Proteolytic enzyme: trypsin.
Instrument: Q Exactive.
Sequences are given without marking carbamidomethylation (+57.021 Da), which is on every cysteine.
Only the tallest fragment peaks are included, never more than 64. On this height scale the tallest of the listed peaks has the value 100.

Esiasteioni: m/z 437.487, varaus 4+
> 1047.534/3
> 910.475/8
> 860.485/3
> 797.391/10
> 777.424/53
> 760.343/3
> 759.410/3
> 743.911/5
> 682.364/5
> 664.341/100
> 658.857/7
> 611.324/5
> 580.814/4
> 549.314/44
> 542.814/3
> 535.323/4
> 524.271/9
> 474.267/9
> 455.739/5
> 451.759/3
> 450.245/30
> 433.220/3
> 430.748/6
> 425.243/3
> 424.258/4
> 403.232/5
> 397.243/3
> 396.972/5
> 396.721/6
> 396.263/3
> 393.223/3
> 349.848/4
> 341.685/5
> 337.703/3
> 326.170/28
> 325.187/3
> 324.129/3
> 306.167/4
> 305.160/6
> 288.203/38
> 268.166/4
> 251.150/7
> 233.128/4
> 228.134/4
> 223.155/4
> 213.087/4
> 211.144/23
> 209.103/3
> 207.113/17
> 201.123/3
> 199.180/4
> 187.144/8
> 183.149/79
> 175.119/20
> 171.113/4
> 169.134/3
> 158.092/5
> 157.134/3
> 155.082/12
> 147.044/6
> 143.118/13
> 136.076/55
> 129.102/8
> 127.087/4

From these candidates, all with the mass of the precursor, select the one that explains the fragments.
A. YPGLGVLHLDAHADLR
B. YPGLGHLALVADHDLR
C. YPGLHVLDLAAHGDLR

A
Number of matched b and y ions: 17 for A, 5 for B and 5 for C.

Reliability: confident
Labelled peaks: y1+ at 175.12, y2+ at 288.20, y3+ at 403.23, y4+ at 474.27, y5+ at 611.32, y5++ at 306.17, y6+ at 682.36, y6++ at 341.69, y7+ at 797.39, y8+ at 910.48, y8++ at 455.74, y9+ at 1047.53, y9++ at 524.27, y9+++ at 349.85, y10++ at 580.81, y12++ at 658.86, y14++ at 743.91, y15++++ at 396.72, y1-NH3+ at 158.09, a2+ at 233.13, int(PG-CO) at 127.09, int(GL-CO) at 143.12, int(PG) at 155.08, int(GL) at 171.11, int(AH) at 209.10, int(LH-CO) at 223.16, int(GLG) at 228.13, int(LH) at 251.15, int(PGL) at 268.17, int(DAH) at 324.13, int(PGLG) at 325.19, int(PGLGV) at 424.26, imm(Y) at 136.08, y15++++ isotope at 396.97